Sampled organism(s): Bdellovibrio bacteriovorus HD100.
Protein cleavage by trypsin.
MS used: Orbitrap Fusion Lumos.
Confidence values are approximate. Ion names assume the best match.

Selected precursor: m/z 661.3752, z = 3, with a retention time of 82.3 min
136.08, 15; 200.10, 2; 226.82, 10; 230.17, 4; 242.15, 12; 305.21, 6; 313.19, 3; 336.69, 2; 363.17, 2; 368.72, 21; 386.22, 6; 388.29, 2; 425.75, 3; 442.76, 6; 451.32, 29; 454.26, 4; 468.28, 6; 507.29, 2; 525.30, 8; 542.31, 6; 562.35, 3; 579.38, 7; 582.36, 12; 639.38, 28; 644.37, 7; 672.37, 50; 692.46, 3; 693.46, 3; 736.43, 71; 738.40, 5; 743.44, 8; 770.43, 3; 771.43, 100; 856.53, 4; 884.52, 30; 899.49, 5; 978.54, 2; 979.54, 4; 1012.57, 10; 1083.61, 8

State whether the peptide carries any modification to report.
Yes, it bears a TMTpro tag on the N-terminus and a TMTpro tag on K12.

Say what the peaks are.
136.08 [immonium Y] | 200.10 [QA internal] | 242.15 [IQ internal] | 305.21 [intact tag] | 313.19 [IQA internal] | 363.17 [QAY internal] | 368.72 [y4 2+] | 451.32 [y1] | 468.28 [b1] | 507.29 [b2-H2O] | 525.30 [b2] | 582.36 [y2] | 639.38 [y3] | 644.37 [a3] | 672.37 [b3] | 736.43 [y4] | 743.44 [a4] | 771.43 [b4] | 856.53 [a5] | 884.52 [b5] | 899.49 [y5] | 1012.57 [b6] | 1083.61 [b7]

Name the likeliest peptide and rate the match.
1. [TMTpro]-YGFVIQAYPGMK[TMTpro] (0.99)